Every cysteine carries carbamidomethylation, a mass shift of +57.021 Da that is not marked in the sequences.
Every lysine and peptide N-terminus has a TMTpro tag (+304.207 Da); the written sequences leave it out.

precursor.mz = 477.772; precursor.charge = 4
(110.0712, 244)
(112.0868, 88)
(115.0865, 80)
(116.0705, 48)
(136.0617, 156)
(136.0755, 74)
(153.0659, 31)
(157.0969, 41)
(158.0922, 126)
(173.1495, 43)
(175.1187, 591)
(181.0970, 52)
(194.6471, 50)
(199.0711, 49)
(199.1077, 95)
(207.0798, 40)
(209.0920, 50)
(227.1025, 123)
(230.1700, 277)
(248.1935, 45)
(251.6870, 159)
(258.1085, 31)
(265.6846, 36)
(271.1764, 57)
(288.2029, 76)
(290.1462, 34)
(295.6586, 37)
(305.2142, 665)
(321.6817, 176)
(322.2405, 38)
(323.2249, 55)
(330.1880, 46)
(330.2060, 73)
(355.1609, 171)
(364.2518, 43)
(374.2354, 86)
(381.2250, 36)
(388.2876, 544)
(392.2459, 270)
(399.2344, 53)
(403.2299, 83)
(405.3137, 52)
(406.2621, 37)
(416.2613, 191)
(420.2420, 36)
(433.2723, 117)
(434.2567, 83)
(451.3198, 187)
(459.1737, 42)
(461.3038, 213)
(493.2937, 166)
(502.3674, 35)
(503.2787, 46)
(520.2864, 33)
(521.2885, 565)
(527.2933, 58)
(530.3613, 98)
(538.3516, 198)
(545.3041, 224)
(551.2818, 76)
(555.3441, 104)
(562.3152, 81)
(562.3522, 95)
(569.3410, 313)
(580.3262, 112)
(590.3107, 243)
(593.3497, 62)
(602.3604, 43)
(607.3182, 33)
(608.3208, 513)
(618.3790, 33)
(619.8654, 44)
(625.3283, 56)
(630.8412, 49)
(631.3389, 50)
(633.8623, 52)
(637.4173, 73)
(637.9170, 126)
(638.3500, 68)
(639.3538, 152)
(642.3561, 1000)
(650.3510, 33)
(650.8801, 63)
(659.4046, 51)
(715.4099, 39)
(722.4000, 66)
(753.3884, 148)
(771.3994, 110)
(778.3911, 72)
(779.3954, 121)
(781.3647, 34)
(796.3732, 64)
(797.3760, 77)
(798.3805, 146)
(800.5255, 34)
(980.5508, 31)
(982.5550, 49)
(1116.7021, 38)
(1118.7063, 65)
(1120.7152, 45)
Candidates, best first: {"SESPKEPEQLR": "very strong, 99%"}
Elemental formula: C70[13C]14H140N18[15N]4O27; Monoisotopic mass: 1907.0609 Da; Share of listed intensity explained: 57%; Cleavages seen: 9 of 10; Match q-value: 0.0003; Precursor neutral mass: 1907.059 Da; Order not fixed by the main ion series: P4-K5
Assignments: 642.3561 -> y5 | 305.2142 -> tag ion | 175.1187 -> y1 | 521.2885 -> b2 | 608.3208 -> b3 | 569.3410 -> b5++ | 392.2459 -> b1 | 590.3107 -> b3-H2O | 545.3041 -> y4 | 416.2613 -> y3 | 321.6817 -> y5++ | 355.1609 -> int(PEQ) | 493.2937 -> a2 | 753.3884 -> y6-H2O | 158.0922 -> y1-NH3 | 227.1025 -> int(EP) | 580.3262 -> a3 | 771.3994 -> y6 | 530.3613 -> int(PK) | 199.1077 -> int(EP-CO) | 562.3522 -> int(KE) | 112.0868 -> imm R-NH3 | 434.2567 -> y8+++ | 288.2029 -> y2 | 650.8801 -> y8++ | 593.3497 -> y7-H2O++ | 527.2933 -> y4-H2O | 271.1764 -> y2-NH3 | 625.3283 -> y5-NH3 | 399.2344 -> y3-NH3 | 633.8623 -> b6++ | 659.4046 -> int(PKE) | 209.0920 -> int(EP-H2O) | 503.2787 -> b2-H2O | 364.2518 -> a1 | 502.3674 -> int(PK-CO) | 258.1085 -> int(EQ)

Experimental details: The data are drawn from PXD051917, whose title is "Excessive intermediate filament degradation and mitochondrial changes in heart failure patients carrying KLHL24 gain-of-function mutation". The analysed material came from Homo sapiens. The study asks how a gain-of-function mutation in the ubiquitin ligase adaptor KLHL24 causes heart failure. It compares patient-derived induced pluripotent stem cell cardiomyocytes carrying the mutation with gene-repaired isogenic controls by TMT proteomics, and patient left ventricle tissue with control tissue by label-free proteomics. Proteolysis: trypsin. Instrument: Orbitrap Exploris 480, HCD.